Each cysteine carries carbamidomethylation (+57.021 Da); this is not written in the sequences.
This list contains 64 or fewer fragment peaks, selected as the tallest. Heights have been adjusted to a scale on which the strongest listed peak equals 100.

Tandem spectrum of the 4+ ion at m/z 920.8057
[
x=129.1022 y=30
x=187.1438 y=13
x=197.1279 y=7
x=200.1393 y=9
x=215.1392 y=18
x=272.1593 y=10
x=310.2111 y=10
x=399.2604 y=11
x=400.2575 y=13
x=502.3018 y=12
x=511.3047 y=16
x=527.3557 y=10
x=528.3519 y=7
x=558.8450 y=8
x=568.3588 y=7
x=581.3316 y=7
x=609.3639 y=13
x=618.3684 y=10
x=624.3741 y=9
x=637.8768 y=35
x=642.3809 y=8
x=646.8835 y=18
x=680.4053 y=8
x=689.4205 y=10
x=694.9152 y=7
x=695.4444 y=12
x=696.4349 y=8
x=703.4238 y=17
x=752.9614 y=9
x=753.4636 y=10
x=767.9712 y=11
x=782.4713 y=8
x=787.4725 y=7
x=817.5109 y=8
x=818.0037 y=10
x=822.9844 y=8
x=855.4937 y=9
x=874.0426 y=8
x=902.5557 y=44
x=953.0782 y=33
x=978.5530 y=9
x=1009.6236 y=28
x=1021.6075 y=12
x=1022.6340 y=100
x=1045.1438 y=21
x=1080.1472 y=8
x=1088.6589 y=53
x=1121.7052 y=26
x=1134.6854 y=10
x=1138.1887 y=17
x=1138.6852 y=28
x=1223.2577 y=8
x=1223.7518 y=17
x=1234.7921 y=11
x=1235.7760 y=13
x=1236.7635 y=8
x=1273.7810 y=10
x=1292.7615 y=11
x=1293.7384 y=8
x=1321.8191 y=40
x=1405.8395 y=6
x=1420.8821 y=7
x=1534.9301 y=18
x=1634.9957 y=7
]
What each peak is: 400.2575 = y4, 528.3519 = y5, 1022.6340 = y10, 1121.7052 = y11, 1234.7921 = y12, 1321.8191 = y13, 1420.8821 = y14, 1534.9301 = y15, 767.9712 = y15++, 817.5109 = y16++, 874.0426 = y17++, 902.5557 = y18++, 953.0782 = y19++, 1009.6236 = y20++, 1045.1438 = y21++, 1088.6589 = y22++, 1138.1887 = y23++, 1223.2577 = y25++, 1273.7810 = y26++, 215.1392 = b2, 399.2604 = b4, 527.3557 = b5, 695.4444 = b7, 1021.6075 = b10, 511.3047 = b10++, 1134.6854 = b11, 618.3684 = b12++, 1292.7615 = b13, 646.8835 = b13++, 1405.8395 = b14, 703.4238 = b14++, 752.9614 = b15++, 129.1022 = y1-H2O, 1080.1472 = y22-NH3++, 197.1279 = b2-H2O, 310.2111 = b3-H2O, 502.3018 = b10-H2O++, 558.8450 = b11-H2O++, 609.3639 = b12-H2O++, 637.8768 = b13-H2O++, 694.9152 = b14-NH3++, 787.4725 = b16-H2O++, 822.9844 = b17-H2O++, 187.1438 = a2, 200.1393 = int. AK, 272.1593 = int. LTG, 753.4636 = b15++ isotope, 1138.6852 = y23++ isotope, 1223.7518 = y25++ isotope
Proposed sequence: ITLAKPAPQTLTGLVSALTGLVNVSLVPVNALKGPVK (prob. 99%)
Modified residues: none
Calculated monoisotopic mass: 3679.2016 Da
Mass error: -2.1 ppm
Matched intensity: 87%
Bond coverage: 24 of 36
Protein match: Msx2-interacting protein (SPEN, Q96T58)
Taxon: Homo sapiens

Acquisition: The sample under study is from Homo sapiens. Sample details: extract: K-GG peptide immunoprecipitation; dose: 15 mg protein input. The digesting enzyme was trypsin. MS/MS fragmentation: HCD.